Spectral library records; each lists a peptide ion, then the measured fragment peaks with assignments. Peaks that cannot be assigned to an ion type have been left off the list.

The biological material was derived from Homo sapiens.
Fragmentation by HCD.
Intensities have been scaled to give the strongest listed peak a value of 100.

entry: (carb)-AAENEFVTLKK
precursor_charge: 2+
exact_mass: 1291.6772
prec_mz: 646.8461
mz: [115.050, 120.080, 129.102, 130.085, 147.112, 158.092, 186.087, 275.207, 315.129, 330.182, 348.193, 388.293, 391.163, 489.338]
intensity: [4, 16, 58, 10, 20, 100, 50, 42, 31, 9, 13, 18, 11, 46]
label: ["b(1)", "imm. F", "y(1)-H2O", "y(1)-NH3", "y(1)", "a(2)", "b(2)", "y(2)", "b(3)", "int(FVT-H2O)", "int(FVT)", "y(3)", "int(NEF)", "y(4)"]
Conf.: 0.99

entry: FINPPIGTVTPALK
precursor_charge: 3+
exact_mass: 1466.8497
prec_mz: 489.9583
mz: [120.081, 129.103, 130.087, 131.082, 141.103, 147.113, 159.077, 169.098, 173.129, 183.150, 184.109, 195.114, 199.110, 201.124, 211.145, 212.104, 214.648, 228.135, 233.165, 242.187, 252.134, 260.198, 261.160, 270.145, 282.182, 308.197, 309.157, 331.235, 356.226, 365.220, 369.215, 375.204, 383.231, 384.736, 410.275, 422.240, 428.287, 444.263, 454.247, 455.226, 466.271, 472.257, 498.806, 511.329, 529.336, 538.331, 541.313, 547.334, 552.283, 569.310, 595.346, 610.397, 628.404, 682.397, 722.388, 729.451, 739.418, 768.462, 786.474, 822.460, 823.443, 840.464, 881.547, 899.557, 978.600, 996.614]
intensity: [75, 11, 8, 4, 4, 12, 2, 15, 11, 12, 15, 4, 3, 9, 4, 9, 5, 5, 100, 4, 4, 19, 27, 7, 13, 13, 6, 8, 2, 5, 3, 31, 5, 8, 4, 4, 84, 2, 2, 4, 2, 31, 2, 10, 52, 56, 4, 15, 17, 30, 2, 2, 28, 4, 5, 11, 8, 29, 60, 3, 2, 8, 11, 7, 33, 8]
label: ["imm. F", "y(1)-H2O", "y(1)-NH3", "int(GT-CO)", "int(PA-CO)", "y(1)", "int(GT)", "int(PA)", "int(TV-CO)", "int(PI-CO)", "int(NP-CO)", "int(PP)", "int(TP)", "int(TV)", "int(PI)", "int(NP)", "y(4)++", "int(IN)", "a(2)", "y(2)-H2O", "int(TPA-H2O)", "y(2)", "b(2)", "int(TPA)", "int(PAL)", "int(PPI)", "int(NPP)", "y(3)", "y(7)-H2O++", "int(PPIG)", "int(PIGT)", "b(3)", "int(TPAL)", "y(8)-H2O++", "y(4)-H2O", "int(INPP)", "y(4)", "a(4)", "b(4)-H2O", "b(4)-NH3", "int(PPIGT)", "b(4)", "y(10)++", "y(5)-H2O", "y(5)", "y(11)-H2O++", "a(5)", "y(11)++", "b(5)-NH3", "b(5)", "y(12)-H2O++", "y(6)-H2O", "y(6)", "b(6)", "b(7)-NH3", "y(7)", "b(7)", "y(8)-H2O", "y(8)", "b(8)-H2O", "b(8)-NH3", "b(8)", "y(9)-H2O", "y(9)", "y(10)-H2O", "y(10)"]
Conf.: 0.99